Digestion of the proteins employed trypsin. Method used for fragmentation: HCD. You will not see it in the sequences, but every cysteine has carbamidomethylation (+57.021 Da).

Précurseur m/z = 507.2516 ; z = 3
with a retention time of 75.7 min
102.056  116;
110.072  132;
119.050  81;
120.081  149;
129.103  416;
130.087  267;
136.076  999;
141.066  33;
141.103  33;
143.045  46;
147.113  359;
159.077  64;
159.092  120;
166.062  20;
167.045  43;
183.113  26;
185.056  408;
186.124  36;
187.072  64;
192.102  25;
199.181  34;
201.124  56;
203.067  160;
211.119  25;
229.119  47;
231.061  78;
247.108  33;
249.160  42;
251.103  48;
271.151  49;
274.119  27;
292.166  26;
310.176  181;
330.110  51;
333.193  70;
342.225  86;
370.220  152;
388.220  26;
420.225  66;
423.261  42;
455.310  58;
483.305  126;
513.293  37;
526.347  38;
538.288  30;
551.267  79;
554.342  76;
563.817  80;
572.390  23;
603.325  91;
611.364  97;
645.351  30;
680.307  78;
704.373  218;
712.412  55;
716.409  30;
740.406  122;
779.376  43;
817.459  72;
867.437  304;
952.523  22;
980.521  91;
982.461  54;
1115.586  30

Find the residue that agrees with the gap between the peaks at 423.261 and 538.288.
Spacing 115.027 -> aspartate (D), residue mass 115.027.

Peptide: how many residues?
Residue count: 12.

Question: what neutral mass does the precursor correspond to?
Applying (m/z − 1.00728) × 3 yields 1518.733 Da.

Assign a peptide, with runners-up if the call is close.
DDYTARLFDIYK, confident

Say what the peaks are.
120.081 imm. F, 129.103 y1-H2O+, 130.087 y1-NH3+, 136.076 imm. Y, 147.113 y1+, 203.067 a2+, 231.061 b2+, 292.166 y2-H2O+, 310.176 y2+, 423.261 y3+, 513.293 y8++, 538.288 y4+, 563.817 y9++, 645.351 y10++, 982.461 b8+
Looks chimeric with: RNVLAGEVEMSWK (3+, m/z 506.93): 271.151 b2+, 333.193 y2+, 370.220 b3+, 420.225 y3+, 483.305 b4+, 551.267 y4+, 554.342 b5+, 611.364 b6+, 680.307 y5+, 740.406 b7+, 779.376 y6+